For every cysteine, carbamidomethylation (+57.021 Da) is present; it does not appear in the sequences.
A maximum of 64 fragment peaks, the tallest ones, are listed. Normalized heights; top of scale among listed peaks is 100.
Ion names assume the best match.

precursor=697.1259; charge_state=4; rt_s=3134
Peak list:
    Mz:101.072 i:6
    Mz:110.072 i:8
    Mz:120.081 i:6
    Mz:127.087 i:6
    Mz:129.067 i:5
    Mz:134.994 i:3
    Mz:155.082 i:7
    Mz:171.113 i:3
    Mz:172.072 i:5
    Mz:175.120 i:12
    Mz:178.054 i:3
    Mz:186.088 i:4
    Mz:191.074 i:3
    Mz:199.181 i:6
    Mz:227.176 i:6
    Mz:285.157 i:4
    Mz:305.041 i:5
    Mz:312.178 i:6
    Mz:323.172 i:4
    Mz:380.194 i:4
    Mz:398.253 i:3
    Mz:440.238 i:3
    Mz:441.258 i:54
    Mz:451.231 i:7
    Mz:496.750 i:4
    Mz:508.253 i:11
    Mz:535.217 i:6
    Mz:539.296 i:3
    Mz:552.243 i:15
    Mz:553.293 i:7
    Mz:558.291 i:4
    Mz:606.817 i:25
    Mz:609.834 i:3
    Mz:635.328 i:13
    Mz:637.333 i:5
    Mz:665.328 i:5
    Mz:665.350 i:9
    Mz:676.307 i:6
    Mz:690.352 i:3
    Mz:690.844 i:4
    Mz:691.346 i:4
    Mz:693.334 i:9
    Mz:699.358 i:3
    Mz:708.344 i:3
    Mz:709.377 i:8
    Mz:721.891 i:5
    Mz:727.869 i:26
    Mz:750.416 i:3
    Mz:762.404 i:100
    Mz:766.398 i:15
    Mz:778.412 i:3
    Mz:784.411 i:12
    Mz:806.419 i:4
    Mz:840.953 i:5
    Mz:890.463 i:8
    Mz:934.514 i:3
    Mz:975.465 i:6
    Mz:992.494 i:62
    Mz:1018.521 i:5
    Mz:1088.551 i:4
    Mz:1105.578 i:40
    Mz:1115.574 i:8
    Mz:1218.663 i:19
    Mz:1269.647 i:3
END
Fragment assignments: {"175.120": "y1 +R", "312.178": "y2 +H", "440.238": "y3 +Q", "665.350": "y5 +PQ", "762.404": "y6 +P", "890.463": "y7 +Q", "1018.521": "y8 +Q", "1115.574": "y9 +P", "558.291": "y9++", "606.817": "y10++ +P", "1269.647": "y11 +G", "635.328": "y11++", "699.358": "y12++ +Q", "727.869": "y13++ +G", "784.411": "y14++ +L", "840.953": "y15++ +L", "172.072": "b2 +(+43.01)-GA", "285.157": "b3 +L", "441.258": "b4 +R", "709.377": "b7 +PGN", "766.398": "b8 +G", "992.494": "b10 +PE", "496.750": "b10++", "1105.578": "b11 +I", "553.293": "b11++", "1218.663": "b12 +L", "609.834": "b12++", "690.844": "y12-NH3++", "975.465": "b10-NH3", "1088.551": "b11-NH3", "127.087": "int PG-CO", "155.082": "int PG", "171.113": "int LG", "186.088": "int GQ", "199.181": "int IL-CO", "227.176": "int IL", "323.172": "int PPQ", "380.194": "int QGPP", "451.231": "int PPQQ", "552.243": "int PGNGPE", "101.072": "immonium Q", "110.072": "immonium H", "691.346": "y12-NH3++ 13C"}
Peptide: (+43.01)-GALRPGNGPEILLGQGPPQQPPQQHR
ID confidence: 99%
Modifications: carbamylation on the N-terminus
Formula: C120H193N41O36
Matched intensity: 85%
Protein match: BMP-2-inducible protein kinase (BMP2K, Q9NSY1)
Protein positions: 411-436
Protein's organism: Homo sapiens

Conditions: Species sampled: Homo sapiens. Conditions of this sample: strain: U2OS; material: cells; method: Q Exactive HF; fraction: F3. Digest: trypsin. Fragmentation used: HCD.